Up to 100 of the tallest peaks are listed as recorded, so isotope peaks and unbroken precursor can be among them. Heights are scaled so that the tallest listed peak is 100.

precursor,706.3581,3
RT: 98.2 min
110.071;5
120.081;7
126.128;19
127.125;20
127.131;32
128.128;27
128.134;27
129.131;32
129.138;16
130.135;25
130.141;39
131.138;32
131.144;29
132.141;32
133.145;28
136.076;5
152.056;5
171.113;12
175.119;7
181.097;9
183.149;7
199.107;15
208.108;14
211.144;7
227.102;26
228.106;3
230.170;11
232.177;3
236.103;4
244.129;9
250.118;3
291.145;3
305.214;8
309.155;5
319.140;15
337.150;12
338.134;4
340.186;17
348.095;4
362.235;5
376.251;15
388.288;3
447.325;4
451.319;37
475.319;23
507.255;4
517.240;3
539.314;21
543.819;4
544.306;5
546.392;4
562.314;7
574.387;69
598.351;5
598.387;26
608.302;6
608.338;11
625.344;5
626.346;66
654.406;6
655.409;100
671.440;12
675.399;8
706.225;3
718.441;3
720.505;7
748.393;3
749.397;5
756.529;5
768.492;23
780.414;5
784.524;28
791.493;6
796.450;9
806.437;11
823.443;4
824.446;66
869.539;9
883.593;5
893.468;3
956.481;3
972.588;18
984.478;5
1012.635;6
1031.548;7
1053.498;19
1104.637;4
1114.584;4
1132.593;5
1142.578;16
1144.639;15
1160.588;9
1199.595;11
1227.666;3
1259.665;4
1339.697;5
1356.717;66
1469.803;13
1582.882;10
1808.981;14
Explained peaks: 120.081 F immonium, 126.128 reporter ion, 127.125 reporter ion, 127.131 reporter ion, 128.128 reporter ion, 128.134 reporter ion, 129.131 reporter ion, 129.138 reporter ion, 130.135 reporter ion, 130.141 reporter ion, 131.138 reporter ion, 131.144 reporter ion, 132.141 reporter ion, 133.145 reporter ion, 136.076 Y immonium, 305.214 intact tag, 376.251 b1, 451.319 y1, 539.314 b2, 598.351 a3, 598.387 y2, 608.338 b3-H2O, 626.346 b3, 655.409 y3, 768.492 y4, 796.450 a5, 806.437 b5-H2O, 824.446 b5, 869.539 y5, 956.481 a6, 984.478 b6, 1053.498 b7-H3PO4
Leading candidate: (tmtpro)-AYSPTC(cam)S(ph)PTLGFK(tmtpro)
Estimated probability: 0.99
Close rivals: none in contention
Theoretical neutral mass: 2116.0561 Da
Mass error: -1.7 ppm
Organism: Rattus norvegicus

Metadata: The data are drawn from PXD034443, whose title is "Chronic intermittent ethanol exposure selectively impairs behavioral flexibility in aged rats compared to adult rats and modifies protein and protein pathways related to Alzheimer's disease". The sample was obtained from Rattus norvegicus. Recorded for this sample: material: hippocampus; time: young adult (8 weeks old at start); extract: phosphopeptide enrichment; tmt mix: ethanol gavage and water gavage rats; fraction: 10. The digesting enzyme was trypsin. The spectra were recorded on Q Exactive HF.